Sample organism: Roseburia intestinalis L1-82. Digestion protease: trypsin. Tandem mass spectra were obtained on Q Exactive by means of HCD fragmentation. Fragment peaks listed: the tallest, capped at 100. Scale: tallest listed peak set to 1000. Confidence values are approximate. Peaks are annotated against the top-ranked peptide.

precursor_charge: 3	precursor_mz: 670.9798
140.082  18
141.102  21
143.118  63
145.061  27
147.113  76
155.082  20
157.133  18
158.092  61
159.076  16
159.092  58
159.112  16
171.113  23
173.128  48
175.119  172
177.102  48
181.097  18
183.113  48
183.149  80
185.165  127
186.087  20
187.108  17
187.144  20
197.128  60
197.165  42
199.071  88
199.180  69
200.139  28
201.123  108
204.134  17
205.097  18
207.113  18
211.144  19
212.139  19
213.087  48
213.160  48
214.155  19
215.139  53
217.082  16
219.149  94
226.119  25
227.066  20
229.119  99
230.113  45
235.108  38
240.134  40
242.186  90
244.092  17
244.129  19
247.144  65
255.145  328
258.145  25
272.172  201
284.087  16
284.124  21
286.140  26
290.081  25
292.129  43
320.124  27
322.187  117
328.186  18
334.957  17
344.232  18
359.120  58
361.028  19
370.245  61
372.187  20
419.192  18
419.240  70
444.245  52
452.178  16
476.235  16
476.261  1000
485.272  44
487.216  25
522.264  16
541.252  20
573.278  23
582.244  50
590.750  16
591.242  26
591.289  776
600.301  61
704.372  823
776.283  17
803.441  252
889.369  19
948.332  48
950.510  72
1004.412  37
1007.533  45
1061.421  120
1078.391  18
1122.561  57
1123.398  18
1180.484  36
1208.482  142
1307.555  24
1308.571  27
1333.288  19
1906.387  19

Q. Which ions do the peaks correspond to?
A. 158.09: y1-NH3, 175.12: y1, 177.10: internal GF-CO, 185.17: internal VL-CO, 201.12: internal LD-CO, 205.10: internal GF, 213.16: internal VL, 219.15: internal FV-CO, 229.12: internal LD, 242.19: b2, 244.09: internal QD, 247.14: internal FV, 255.15: y2-NH3, 272.17: y2, 286.14: internal LDG, 290.08: internal C[+57.0215]E, 320.12: internal N[+0.9840]GF, 328.19: internal VLD, 359.12: internal QDD, 370.25: b3, 372.19: internal KQD, 419.19: internal N[+0.9840]GFV, 419.24: y3, 476.26: y4, 485.27: b4, 487.22: internal KQDD, 573.28: y5-H2O, 591.29: y5, 600.30: b5, 704.37: y6, 803.44: y7, 889.37: b7, 950.51: y8, 1007.53: y9, 1061.42: b9, 1122.56: y10, 1208.48: b10, 1307.56: b11

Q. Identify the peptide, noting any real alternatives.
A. IKQDDC[+57.0215]EN[+0.9840]GFVLDGFPR
Reliability: 99%

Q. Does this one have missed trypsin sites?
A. 1, on the C-terminal side of K2.

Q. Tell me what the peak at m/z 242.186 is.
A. Peak m/z 242.186 -> b2: the first 2 residues (IK), charge 1+.

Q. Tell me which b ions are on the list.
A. b2, b3, b4, b5, b7, b9, b10 and b11.